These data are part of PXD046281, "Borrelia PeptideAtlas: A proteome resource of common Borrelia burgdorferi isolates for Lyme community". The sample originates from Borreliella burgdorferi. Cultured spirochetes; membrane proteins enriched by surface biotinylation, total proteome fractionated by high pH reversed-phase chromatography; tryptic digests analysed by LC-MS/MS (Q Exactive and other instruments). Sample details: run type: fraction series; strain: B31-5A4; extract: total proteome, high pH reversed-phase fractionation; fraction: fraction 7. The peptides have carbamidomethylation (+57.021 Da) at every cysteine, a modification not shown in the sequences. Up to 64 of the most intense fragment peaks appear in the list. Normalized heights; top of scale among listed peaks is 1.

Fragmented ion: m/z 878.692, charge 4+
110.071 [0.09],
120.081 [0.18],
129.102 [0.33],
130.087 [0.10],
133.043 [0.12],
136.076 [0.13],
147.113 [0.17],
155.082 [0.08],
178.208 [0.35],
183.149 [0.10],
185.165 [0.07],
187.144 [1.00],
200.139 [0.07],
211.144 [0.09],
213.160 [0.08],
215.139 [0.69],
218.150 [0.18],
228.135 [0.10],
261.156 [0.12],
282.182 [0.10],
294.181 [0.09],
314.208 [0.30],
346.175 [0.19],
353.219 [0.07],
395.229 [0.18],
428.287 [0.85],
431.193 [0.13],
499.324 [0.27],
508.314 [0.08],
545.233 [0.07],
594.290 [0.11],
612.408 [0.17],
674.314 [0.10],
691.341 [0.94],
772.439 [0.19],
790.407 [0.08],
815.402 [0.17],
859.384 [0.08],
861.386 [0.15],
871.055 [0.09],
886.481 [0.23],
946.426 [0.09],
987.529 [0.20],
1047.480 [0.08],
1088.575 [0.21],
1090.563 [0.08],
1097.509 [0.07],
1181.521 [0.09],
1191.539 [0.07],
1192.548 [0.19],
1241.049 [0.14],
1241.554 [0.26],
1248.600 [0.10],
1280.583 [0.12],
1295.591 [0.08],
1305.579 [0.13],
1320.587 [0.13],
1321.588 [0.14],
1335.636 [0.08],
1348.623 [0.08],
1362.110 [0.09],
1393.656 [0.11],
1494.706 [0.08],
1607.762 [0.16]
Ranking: no peptide assigned
Observed mass: 3510.739 Da